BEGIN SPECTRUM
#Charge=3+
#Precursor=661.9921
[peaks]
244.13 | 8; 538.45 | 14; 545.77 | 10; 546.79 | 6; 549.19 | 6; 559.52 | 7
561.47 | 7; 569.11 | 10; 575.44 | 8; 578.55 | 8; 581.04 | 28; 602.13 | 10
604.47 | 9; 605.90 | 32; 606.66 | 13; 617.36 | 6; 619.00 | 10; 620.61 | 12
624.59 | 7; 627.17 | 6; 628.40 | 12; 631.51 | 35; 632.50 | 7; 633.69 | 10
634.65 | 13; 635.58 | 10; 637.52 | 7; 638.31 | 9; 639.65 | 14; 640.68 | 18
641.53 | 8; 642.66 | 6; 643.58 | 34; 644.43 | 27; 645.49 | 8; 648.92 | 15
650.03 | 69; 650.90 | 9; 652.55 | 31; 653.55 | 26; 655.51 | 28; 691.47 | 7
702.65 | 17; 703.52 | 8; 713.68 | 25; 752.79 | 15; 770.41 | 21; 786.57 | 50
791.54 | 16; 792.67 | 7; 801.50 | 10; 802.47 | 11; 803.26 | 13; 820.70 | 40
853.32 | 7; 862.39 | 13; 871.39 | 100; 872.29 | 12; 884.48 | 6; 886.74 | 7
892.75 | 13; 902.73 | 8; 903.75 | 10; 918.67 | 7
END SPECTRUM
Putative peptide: NETTIDVDATQPKPPDSR
Confidence: 0.90
Mods: none; Chemical formula: C82H134N24O33; Theoretical neutral mass: 1982.9545 Da; Error: -0.0 ppm; Bonds covered: 3 of 17; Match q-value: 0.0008; Precursor neutral mass: 1982.954 Da; Order not fixed by the main ion series: N1-T3, T4-I5, D6-P12, K13-R18
Peaks accounted for: b12²⁺ = 643.58; y13²⁺ = 713.68; y15²⁺ = 820.70; y16²⁺ or b8-NH3 = 871.39

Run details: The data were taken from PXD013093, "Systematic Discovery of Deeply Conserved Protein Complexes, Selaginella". Biological source: Selaginella moellendorffii. The sample: run type: fraction series; material: green tissue; extract: native protein extract, size exclusion chromatography; fraction: SEC fraction 03. Enzyme: trypsin. Data were collected on Orbitrap Fusion Lumos. Low-resolution MS/MS; allow 0.5 m/z on fragment masses.